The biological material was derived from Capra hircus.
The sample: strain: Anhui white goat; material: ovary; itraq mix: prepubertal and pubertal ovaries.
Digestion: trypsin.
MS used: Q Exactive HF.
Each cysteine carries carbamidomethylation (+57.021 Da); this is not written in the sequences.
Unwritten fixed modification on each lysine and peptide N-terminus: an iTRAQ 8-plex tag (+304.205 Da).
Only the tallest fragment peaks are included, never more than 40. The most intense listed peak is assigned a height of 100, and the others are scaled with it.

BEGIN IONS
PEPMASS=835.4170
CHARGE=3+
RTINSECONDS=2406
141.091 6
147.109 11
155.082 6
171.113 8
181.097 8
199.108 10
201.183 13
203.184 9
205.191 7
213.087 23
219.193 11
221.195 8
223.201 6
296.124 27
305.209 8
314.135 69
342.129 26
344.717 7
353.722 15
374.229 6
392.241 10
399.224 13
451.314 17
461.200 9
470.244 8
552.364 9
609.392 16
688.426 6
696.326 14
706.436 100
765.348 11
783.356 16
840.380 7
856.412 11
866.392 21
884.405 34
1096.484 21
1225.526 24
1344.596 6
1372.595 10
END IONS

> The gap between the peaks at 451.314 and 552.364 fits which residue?
With a residue mass of 101.048, threonine (T) matches the gap of 101.050.

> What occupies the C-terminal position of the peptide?
It is lysine (K).

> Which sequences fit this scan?
SCGSSTPDEFPTDIPGTK
Confidence: confident

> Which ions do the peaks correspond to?
155.082 = internal-PG, 171.113 = internal-TP-CO, 181.097 = internal-TP-H2O, 199.108 = internal-TP, 213.087 = internal-PD, 296.124 = internal-TPD-H2O, 305.209 = intact tag, 314.135 = internal-TPD, 342.129 = internal-PDE, 344.717 = y4-H2O++, 353.722 = y4++, 392.241 = b1, 451.314 = y1, 461.200 = internal-FPTD, 552.364 = y2, 688.426 = y4-H2O, 696.326 = b4, 706.436 = y4, 765.348 = b5-H2O, 783.356 = b5, 856.412 = a6, 866.392 = b6-H2O, 884.405 = b6, 1096.484 = b8, 1225.526 = b9, 1344.596 = a10, 1372.595 = b10